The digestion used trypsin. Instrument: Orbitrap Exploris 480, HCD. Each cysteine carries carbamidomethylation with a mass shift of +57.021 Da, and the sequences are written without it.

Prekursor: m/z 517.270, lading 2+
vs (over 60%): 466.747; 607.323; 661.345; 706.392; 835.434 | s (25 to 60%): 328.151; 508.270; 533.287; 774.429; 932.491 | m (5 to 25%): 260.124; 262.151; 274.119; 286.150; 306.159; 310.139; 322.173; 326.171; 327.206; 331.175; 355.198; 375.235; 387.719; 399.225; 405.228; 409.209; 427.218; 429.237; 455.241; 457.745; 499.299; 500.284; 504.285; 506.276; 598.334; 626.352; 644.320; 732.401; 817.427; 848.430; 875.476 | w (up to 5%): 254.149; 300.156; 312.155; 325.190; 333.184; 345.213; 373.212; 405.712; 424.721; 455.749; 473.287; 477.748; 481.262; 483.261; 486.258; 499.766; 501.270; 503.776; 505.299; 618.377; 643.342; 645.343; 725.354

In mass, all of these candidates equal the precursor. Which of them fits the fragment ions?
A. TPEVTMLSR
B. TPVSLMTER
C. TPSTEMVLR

Option A, TPEVTMLSR. Per candidate, the matched b and y ions number 10 for A, 3 for B and 3 for C.

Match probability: 99%
Peak assignments: y2 at 262.151 | a3 at 300.156 | b3-18 at 310.139 | internal-PEV at 326.171 | b3 at 328.151 | y3 at 375.235 | a4 at 399.225 | b4-18 at 409.209 | b4 at 427.218 | y8-18^2 at 457.745 | y8^2 at 466.747 | y4 at 506.276 | prec-18^2 at 508.270 | y5 at 607.323 | y6 at 706.392 | y7-18 at 817.427 | y7 at 835.434 | y8 at 932.491